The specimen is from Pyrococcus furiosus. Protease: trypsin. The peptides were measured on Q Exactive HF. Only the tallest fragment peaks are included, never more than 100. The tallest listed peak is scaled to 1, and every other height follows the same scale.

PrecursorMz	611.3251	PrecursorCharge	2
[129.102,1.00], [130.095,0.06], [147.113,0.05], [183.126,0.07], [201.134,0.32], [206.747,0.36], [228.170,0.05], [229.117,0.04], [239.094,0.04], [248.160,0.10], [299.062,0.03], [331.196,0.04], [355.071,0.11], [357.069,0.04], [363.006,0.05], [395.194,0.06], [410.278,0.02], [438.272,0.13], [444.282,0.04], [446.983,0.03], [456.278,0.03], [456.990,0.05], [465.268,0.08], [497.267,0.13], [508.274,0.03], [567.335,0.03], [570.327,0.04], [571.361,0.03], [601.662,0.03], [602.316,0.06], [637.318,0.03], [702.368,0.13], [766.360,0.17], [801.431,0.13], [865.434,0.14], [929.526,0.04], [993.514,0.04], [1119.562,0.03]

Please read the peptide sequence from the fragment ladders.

With m/z 611.3251 and charge 2+, the precursor has a neutral mass of 1220.636 Da.

Reading the y ions from the C-terminus, with water plus a proton (19.018) as the start:
y1 147.113: +128.095 = K
y2 248.160: +101.047 = T
y3 395.194: +147.034 = M(+15.99)
y4 508.274: +113.080 = L/I
y5 637.318: +129.044 = E
y6 766.360: +129.042 = E
y7 865.434: +99.074 = V
y8 993.514: +128.080 = K
Going from the last y ion to the whole peptide (MH+): 228.13 = maybe D + L/I, or E + V; order not shown

b ions in order from the N-terminus, measured from a proton (1.007):
b2 229.117: +228.110 = maybe D + L/I, or E + V, or M + P; order not shown
b4 456.278: +227.161 = maybe K + V; order not shown

These steps get as far as (228.110 Da)KVEELM[Oxidation]TK, leaving the gaps open. L stands for leucine or isoleucine, which have the same mass.

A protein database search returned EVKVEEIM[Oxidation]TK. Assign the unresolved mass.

- EV: calculated 228.111, observed 228.110
Total: 1220.632 Da calculated, 1220.636 Da from the precursor.

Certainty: firm
Matched peaks:
y1-18: 129.102
y1: 147.113
b2: 229.117
y2: 248.160
y3-64: 331.196
y3: 395.194
b4-18: 438.272
y4-64: 444.282
b4: 456.278
y8-64(2+): 465.268
y8(2+): 497.267
y4: 508.274
precursor-18(2+): 602.316
y5: 637.318
y6-64: 702.368
y6: 766.360
y7-64: 801.431
y7: 865.434
y8-64: 929.526
y8: 993.514